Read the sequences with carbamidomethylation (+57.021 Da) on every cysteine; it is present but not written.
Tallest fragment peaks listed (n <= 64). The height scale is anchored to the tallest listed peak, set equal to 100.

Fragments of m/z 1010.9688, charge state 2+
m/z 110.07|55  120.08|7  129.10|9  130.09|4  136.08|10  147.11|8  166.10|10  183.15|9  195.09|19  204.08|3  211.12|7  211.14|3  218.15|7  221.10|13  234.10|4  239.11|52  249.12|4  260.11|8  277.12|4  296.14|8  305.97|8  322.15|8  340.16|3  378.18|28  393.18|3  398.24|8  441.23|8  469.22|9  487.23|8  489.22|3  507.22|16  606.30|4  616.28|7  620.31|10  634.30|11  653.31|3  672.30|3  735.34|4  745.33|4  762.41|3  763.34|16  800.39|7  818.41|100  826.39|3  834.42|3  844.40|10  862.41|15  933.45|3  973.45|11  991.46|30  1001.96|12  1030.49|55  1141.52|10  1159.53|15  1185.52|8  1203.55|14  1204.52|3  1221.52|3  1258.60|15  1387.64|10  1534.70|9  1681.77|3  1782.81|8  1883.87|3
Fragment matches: {"y1": 147.11, "y2": 218.15, "y3": 378.18, "y4": 507.22, "y5": 620.31, "y7": 818.41, "y8": 933.45, "y9": 1030.49, "y10": 1159.53, "y11": 1258.60, "y12": 1387.64, "y13": 1534.70, "y14": 1681.77, "y15": 1782.81, "y16": 1883.87, "b2": 239.11, "b3": 340.16, "b4": 487.23, "b5": 634.30, "b6": 763.34, "b7": 862.41, "b8": 991.46, "b10": 1203.55, "y1-18": 129.10, "y1-17": 130.09, "y4-18": 489.22, "y7-18": 800.39, "y10-18": 1141.52, "b2-18": 221.10, "b3-18": 322.15, "b4-18": 469.22, "b5-18": 616.28, "b6-18": 745.33, "b7-18": 844.40, "b8-18": 973.45, "b10-18": 1185.52, "a2": 211.12, "a6": 735.34, "a7": 834.42, "precursor-18^2": 1001.96, "internal TF": 249.12, "internal FE": 277.12, "internal PTLE": 441.23, "internal PDPTLE": 653.31, "immonium H": 110.07, "immonium F": 120.08}
Sequence: HTTFFEVEPDPTLECAK [99%]
Monoisotopic mass: 2019.9248 Da
Mass error: -0.9 ppm
Matched intensity: 85%
Protein match: Aldehyde-alcohol dehydrogenase (adhE1, Q184F6)
Position in protein: 514-530
Measured neutral mass: 2019.923 Da

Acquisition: Species: Clostridioides difficile 630. Recorded for this sample: strain: 630; material: spores; extract: total spore proteins, urea 8 M. Protease for the digest: trypsin. Peptides were fragmented with HCD and the spectra were recorded on Q Exactive HF.